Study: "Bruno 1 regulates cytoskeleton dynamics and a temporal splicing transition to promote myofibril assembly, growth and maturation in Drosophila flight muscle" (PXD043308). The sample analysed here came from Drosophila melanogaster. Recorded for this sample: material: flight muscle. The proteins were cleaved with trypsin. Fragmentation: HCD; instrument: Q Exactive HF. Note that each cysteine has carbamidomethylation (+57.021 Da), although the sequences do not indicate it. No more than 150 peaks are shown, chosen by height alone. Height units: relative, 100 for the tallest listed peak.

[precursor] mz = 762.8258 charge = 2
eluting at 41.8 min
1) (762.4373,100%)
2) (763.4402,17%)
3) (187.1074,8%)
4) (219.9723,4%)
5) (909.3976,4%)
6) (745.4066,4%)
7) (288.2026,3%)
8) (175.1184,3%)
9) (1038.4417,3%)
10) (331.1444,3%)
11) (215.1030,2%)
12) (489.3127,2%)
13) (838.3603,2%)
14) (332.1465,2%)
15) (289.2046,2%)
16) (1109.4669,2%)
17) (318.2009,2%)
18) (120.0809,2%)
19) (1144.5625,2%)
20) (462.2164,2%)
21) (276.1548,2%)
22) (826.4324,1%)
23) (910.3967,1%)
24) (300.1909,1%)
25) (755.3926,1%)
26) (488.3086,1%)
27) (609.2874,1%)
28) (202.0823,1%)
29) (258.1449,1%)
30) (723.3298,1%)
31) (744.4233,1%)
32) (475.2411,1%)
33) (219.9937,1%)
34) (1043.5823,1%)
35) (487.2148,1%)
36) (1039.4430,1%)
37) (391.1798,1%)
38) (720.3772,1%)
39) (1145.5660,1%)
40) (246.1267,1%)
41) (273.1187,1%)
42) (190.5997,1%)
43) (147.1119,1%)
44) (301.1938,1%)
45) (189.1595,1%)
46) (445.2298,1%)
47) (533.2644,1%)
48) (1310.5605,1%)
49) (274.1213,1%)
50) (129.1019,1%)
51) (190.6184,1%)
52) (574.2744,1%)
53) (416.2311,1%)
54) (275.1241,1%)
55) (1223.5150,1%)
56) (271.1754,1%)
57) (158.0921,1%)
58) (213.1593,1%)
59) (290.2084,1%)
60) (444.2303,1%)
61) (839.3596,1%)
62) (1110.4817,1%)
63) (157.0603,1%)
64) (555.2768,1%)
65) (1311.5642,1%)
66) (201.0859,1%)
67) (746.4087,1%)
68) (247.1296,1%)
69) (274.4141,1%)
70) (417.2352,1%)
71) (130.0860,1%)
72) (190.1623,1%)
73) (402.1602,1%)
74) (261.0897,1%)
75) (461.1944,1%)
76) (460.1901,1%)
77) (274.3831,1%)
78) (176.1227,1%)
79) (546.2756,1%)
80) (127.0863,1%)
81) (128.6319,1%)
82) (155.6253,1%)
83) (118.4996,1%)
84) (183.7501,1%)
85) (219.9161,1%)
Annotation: a2 (187.1074) | y8 (909.3976) | y9 (1038.4417) | b2 (215.1030) | y7 (838.3603) | y10 (1109.4669) | Imm-F (120.0809) | y4 (462.2164) | y2 (276.1548) | y8 isotope (910.3967) | y5 (609.2874) | int(SN) (202.0823) | y2-H2O (258.1449) | y6 (723.3298) | b5 (487.2148) | y9 isotope (1039.4430) | y3 (391.1798) | int(SNA) (273.1187) | y1 (147.1119) | y12 (1310.5605) | y1-H2O (129.1019) | y11 (1223.5150) | y7 isotope (839.3596) | y12 isotope (1311.5642) | int(AE) (201.0859) | y1-NH3 (130.0860) | int(SNAE) (402.1602)
Top candidate: DVSNAEADNFADEK
Estimated confidence: high
Elemental formula: C62H93N17O28
Monoisotopic mass: 1523.6376 Da
Mass error: -0.4 ppm
Explained intensity: 19%
Cleavages seen: 12 of 13
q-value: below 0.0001
From protein: Stretchin-Mlck, isoform U (Strn-Mlck, A0A0B4KG35)
Taxon: Drosophila melanogaster
Residues whose order the peaks leave open: D1-V2